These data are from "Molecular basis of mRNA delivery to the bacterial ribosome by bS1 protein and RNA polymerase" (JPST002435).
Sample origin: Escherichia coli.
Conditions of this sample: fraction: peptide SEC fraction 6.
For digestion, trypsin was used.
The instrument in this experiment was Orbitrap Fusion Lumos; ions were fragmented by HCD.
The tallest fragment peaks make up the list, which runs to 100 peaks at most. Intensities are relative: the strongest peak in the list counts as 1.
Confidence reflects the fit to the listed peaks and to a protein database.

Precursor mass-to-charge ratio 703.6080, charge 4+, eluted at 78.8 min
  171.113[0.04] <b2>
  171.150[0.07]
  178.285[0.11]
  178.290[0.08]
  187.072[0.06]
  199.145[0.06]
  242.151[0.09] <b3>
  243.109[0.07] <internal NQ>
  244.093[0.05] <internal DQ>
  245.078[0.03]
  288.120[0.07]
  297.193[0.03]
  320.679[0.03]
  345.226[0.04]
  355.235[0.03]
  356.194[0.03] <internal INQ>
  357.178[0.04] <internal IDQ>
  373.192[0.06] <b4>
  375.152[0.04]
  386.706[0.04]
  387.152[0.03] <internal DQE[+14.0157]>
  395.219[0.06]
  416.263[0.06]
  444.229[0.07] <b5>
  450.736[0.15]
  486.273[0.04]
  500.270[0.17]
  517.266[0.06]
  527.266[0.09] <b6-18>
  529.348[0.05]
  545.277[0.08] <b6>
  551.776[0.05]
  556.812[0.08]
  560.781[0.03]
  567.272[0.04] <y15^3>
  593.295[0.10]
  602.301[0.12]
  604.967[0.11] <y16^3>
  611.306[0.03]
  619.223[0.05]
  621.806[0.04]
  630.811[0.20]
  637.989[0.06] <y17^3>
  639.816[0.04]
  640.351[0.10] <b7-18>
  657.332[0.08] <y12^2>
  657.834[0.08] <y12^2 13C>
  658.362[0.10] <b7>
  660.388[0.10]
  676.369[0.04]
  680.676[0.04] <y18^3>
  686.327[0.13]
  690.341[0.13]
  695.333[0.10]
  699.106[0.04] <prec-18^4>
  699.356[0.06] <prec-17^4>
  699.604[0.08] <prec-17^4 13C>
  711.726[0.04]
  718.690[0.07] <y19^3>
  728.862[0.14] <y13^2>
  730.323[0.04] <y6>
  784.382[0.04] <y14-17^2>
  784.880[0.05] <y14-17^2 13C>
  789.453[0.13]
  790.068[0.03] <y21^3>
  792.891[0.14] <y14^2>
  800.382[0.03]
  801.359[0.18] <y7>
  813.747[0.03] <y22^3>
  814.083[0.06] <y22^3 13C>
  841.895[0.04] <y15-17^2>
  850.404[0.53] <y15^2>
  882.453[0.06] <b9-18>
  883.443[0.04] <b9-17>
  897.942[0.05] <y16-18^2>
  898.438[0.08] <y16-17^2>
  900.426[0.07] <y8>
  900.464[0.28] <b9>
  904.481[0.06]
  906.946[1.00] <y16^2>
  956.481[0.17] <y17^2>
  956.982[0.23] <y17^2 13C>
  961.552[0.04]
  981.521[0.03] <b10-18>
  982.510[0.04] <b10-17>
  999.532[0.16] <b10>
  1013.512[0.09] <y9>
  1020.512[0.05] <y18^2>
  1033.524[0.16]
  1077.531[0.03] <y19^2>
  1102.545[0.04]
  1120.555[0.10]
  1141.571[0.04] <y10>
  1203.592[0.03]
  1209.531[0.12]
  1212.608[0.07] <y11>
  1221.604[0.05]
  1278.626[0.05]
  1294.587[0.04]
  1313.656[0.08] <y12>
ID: LGAMATINQVIDQE[+14.0157]TAQLVAEEMGHK
Match confidence: probable, 90%
Mods: methylation on E14; Chemical formula: C119H199N33O41S2; Backbone bonds with an ion: 19 of 25; Taxon: Escherichia coli